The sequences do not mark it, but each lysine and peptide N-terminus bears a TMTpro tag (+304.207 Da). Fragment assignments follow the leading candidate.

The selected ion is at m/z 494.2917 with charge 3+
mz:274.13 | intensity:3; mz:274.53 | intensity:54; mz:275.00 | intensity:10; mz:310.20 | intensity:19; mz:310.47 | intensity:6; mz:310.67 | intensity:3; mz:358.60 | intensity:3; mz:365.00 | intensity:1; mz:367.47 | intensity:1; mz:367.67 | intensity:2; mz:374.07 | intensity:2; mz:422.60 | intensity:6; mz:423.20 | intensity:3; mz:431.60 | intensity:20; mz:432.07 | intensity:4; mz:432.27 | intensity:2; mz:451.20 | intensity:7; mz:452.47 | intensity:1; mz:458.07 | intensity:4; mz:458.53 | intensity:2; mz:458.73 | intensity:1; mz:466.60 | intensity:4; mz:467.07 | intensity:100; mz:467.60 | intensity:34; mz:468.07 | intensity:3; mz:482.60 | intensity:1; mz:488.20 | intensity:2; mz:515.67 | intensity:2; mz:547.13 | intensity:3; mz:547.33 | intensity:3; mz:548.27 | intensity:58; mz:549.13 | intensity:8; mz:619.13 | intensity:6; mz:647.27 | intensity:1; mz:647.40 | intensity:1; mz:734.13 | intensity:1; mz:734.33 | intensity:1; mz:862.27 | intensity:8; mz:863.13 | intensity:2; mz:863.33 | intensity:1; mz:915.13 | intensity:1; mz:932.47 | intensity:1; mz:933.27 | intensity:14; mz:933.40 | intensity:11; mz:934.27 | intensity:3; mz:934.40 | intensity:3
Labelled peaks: 274.53 -> y2++, 310.20 -> y3++, 358.60 -> b4-H2O++, 422.60 -> b5-H2O++, 431.60 -> b5++, 451.20 -> y1, 458.07 -> b6-H2O++, 467.07 -> b6++, 548.27 -> y2, 549.13 -> y2 13C, 862.27 -> b5, 863.13 -> b5 13C, 933.27 -> b6
Likeliest peptide: LNDSQAPK
Probability correct: 99%
Competing matches: -
Modified residues: only the fixed ones; Error: -0.7 ppm; Explained intensity: 71%; Bonds covered: 3 of 7; Stretches of unproven order: L1-Q5

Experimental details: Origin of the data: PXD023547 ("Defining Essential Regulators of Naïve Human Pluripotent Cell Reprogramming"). The analysed material came from Homo sapiens. Sample details: material: pluripotent stem cell chromatin; extract: anti-PCGF3+5 chromatin immunoprecipitation (RIME). Peptides were generated by digestion with trypsin. Mass spectrometer: Orbitrap Fusion Lumos. Fragmentation method: CID. Expect fragment mass errors of up to 0.5 m/z.